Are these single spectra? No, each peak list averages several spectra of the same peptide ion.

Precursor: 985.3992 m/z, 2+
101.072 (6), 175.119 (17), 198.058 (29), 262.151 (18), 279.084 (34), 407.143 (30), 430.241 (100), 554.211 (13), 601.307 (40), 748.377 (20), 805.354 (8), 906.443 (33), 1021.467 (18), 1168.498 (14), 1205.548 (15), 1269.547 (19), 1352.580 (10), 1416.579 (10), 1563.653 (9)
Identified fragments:
175.119,y1 +R
262.151,y2 +S
430.241,y4 +PA
601.307,y6 +GN
748.377,y7 +F
906.443,y9 +GT
1021.467,y10 +D
1168.498,y11 +M[+15.9949]
1269.547,y12 +T
1416.579,y13 +M[+15.9949]
1563.653,y14 +F
279.084,b2 +MM[+15.9949]
407.143,b3 +Q
554.211,b4 +F
1205.548,y12-CH4SO
1352.580,y13-CH4SO
101.072,imm(Q)
Interpretation: MM[+15.9949]QFM[+15.9949]TM[+15.9949]DGTFGNPASR
Reliability: 0.55
Not ruled out: M[+15.9949]MQFM[+15.9949]TM[+15.9949]DGTFGNPASR (confidence 0.40)
The site of the modification is ambiguous.
From protein: Cysteine desulfurase IscS (iscS, P0A6B7)
Organism: Escherichia coli

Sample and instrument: The sample was prepared from Escherichia coli. Fragmentation used: HCD.